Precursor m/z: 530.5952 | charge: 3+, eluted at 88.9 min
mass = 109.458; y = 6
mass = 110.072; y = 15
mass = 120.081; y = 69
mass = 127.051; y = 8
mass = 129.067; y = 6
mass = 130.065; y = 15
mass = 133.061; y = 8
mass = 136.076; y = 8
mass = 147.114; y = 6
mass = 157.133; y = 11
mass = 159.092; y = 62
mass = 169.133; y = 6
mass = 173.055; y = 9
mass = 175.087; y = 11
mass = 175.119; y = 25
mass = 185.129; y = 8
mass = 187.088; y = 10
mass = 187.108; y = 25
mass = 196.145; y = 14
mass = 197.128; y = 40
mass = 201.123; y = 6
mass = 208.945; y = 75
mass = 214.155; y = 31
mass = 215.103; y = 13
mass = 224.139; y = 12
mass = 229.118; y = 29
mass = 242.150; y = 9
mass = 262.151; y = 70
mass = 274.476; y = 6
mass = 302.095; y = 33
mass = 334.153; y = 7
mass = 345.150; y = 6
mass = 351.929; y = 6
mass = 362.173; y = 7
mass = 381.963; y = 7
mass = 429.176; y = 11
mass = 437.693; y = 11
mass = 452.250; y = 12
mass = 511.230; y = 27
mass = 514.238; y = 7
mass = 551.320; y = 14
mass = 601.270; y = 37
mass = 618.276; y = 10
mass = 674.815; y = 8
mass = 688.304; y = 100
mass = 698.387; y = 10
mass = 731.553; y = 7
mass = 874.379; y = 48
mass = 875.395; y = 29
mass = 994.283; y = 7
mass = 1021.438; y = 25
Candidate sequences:
#1 QLLDVFWSSHDSR 99%
Modifications: none
Elemental formula: C71H104N20O22
Intensity explained: 67%
Bond coverage: 9 of 12
Neutral mass: 1588.764 Da
Order not fixed by the main ion series: Q1-L2, D4-V5, H10-D11
Peak annotations: 688.304 -> y6, 262.151 -> y2, 120.081 -> immonium F, 159.092 -> immonium W, 874.379 -> y7, 601.270 -> y5, 214.155 -> a2, 229.118 -> LD internal, 511.230 -> y8 2+, 175.119 -> y1, 187.108 -> DV-CO internal, 1021.438 -> y8, 110.072 -> immonium H, 551.320 -> b5-H2O, 215.103 -> DV internal, 452.250 -> b4-H2O, 224.139 -> b2-H2O, 437.693 -> y7 2+, 429.176 -> y7-NH3 2+, 618.276 -> y10 2+, 698.387 -> b6-H2O, 242.150 -> b2, 674.815 -> y11 2+, 334.153 -> FW internal, 514.238 -> y4, 362.173 -> DVF internal, 201.123 -> LD-CO internal

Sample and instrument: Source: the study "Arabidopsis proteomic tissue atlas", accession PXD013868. Origin (species): Arabidopsis thaliana. Experimental condition: strain: Columbia-0; genotype: wild type. The peptides come from proteins digested with trypsin. Instrument used: Q Exactive HF. Fragmentation used: HCD.